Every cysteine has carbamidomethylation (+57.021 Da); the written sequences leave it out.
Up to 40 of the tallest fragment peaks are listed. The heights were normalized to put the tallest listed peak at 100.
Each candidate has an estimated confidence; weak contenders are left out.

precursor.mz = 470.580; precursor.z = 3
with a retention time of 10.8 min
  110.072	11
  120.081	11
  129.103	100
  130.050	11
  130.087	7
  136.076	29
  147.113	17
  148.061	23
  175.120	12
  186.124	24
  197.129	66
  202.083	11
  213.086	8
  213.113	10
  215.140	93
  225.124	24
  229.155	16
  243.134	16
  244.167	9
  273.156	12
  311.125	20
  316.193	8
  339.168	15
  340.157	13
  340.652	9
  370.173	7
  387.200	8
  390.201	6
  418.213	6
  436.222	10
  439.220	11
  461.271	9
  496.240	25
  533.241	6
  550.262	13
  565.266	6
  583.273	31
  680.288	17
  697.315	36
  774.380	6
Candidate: DKGYVTDIKDQK
Estimated probability: 90%
Could also be: none found
Chemical formula: C61H100N16O22
Calculated mass: 1408.7198 Da
Intensity explained: 23%
Organism: Danio rerio
Precursor neutral mass: 1408.718 Da
Residues the ladder does not order: D1-D7, I8-K9, D10-Q11
Peak labels:
  110.072	11 ?
  120.081	11 ?
  129.103	100 y1-H2O
  130.050	11 ?
  130.087	7 y1-NH3
  136.076	29 immonium Y
  147.113	17 y1
  148.061	23 ?
  175.120	12 ?
  186.124	24 ?
  197.129	66 ?
  202.083	11 ?
  213.086	8 ?
  213.113	10 ?
  215.140	93 ?
  225.124	24 ?
  229.155	16 ?
  243.134	16 ?
  244.167	9 ?
  273.156	12 a3
  311.125	20 ?
  316.193	8 y5²⁺
  339.168	15 ?
  340.157	13 ?
  340.652	9 ?
  370.173	7 ?
  387.200	8 ?
  390.201	6 y3
  418.213	6 ?
  436.222	10 ?
  439.220	11 ?
  461.271	9 ?
  496.240	25 ?
  533.241	6 ?
  550.262	13 ?
  565.266	6 ?
  583.273	31 ?
  680.288	17 ?
  697.315	36 ?
  774.380	6 ?

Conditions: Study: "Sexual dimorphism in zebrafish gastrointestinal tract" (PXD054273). The sample comes from Danio rerio. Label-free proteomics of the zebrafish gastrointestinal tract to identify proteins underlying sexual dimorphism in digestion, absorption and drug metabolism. The sample: material: gastrointestinal tract. Digestion enzyme: trypsin. How were the spectra acquired? On Q Exactive HF, using HCD.